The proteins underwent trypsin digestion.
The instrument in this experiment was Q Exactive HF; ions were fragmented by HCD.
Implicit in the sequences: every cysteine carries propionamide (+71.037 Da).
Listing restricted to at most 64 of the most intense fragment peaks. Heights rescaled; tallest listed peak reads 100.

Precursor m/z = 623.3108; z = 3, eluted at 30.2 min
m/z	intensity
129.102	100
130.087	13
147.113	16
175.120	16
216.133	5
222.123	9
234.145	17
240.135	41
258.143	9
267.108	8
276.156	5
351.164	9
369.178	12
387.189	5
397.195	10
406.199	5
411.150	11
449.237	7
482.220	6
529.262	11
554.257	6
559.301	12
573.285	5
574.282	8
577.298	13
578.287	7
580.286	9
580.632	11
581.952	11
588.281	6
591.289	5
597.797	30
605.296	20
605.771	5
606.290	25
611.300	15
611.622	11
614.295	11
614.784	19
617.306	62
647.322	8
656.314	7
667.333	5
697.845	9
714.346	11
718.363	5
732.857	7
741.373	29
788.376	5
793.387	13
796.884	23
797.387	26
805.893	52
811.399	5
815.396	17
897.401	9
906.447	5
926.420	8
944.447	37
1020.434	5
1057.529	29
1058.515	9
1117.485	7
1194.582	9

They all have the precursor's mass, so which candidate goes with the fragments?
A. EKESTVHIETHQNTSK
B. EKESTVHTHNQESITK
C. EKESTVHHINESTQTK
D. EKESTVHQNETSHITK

Candidate A: EKESTVHIETHQNTSK.

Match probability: 99%
Ion assignments:
y_1-H2O+	129.102
y_1-NH3+	130.087
y_1+	147.113
y_2-H2O+	216.133
y_2+	234.145
b_2-H2O+	240.135
b_2+	258.143
b_3-H2O+	369.178
b_3+	387.189
b_7-H2O++	397.195
b_7++	406.199
y_4+	449.237
y_9++	529.262
y_5+	577.298
y_10++	597.797
prec-H2O+++	617.306
y_11++	647.322
b_6-H2O+	656.314
y_12++	697.845
y_6+	714.346
y_13-NH3++	732.857
y_13++	741.373
b_7-H2O+	793.387
y_14-H2O++	796.884
y_7-H2O+	797.387
y_14++	805.893
b_7+	811.399
y_7+	815.396
y_8-H2O+	926.420
y_8+	944.447
y_9+	1057.529
y_10+	1194.582